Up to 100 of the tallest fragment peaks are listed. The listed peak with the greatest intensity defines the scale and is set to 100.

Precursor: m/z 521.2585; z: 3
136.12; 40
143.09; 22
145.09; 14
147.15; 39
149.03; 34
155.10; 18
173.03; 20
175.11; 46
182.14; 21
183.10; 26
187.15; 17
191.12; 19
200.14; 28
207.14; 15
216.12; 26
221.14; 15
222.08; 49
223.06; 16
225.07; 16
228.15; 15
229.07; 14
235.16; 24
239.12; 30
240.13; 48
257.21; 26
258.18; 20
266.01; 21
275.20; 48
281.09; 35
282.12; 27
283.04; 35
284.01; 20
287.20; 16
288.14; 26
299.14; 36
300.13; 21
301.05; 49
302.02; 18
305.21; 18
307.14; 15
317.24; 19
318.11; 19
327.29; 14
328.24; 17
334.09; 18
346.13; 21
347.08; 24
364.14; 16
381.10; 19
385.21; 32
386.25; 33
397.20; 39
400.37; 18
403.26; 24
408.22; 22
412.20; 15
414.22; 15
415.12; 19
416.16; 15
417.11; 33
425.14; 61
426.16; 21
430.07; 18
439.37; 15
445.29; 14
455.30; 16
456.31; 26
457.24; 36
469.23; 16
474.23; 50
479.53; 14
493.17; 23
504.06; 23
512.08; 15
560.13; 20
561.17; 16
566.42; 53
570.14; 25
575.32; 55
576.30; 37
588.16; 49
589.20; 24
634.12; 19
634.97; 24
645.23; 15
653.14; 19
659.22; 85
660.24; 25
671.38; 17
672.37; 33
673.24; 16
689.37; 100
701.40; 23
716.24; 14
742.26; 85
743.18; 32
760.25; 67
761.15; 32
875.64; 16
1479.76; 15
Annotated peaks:
147.15	y1 +K
275.20	y2 +K
403.26	y3 +Q
474.23	y4 +A
575.32	y5 +T
689.37	y6 +N
173.03	b2 +DG
425.14	b4 +DH
588.16	b5 +Y
659.22	b6 +A
760.25	b7 +T
381.10	b7^2
257.21	y2-H2O
385.21	y3-H2O
386.25	y3-NH3
456.31	y4-H2O
671.38	y6-H2O
672.37	y6-NH3
155.10	b2-H2O
570.14	b5-H2O
145.09	a2
288.14	b3 or y5^2
136.12	imm(Y)
426.16	b4 13C
589.20	b5 13C
660.24	b6 13C
673.24	y6-NH3 13C
761.15	b7 13C
Likeliest peptide: DGDHYATLNTAQKK
Confidence in the match: confident, 99%
Elemental formula: C66H104N20O24
Theoretical neutral mass: 1560.7532 Da
Backbone bonds with an ion: 11 of 13
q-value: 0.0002
Protein's organism: Escherichia coli
Residues the ladder does not order: D1-G2, D3-H4

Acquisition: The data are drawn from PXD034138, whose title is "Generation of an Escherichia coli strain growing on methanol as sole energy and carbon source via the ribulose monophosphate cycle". The sample comes from Escherichia coli. Experimental condition: material: cells. For digestion, trypsin was used. Spectra were acquired on Orbitrap Fusion Lumos. Low-resolution MS/MS; allow 0.5 m/z on fragment masses.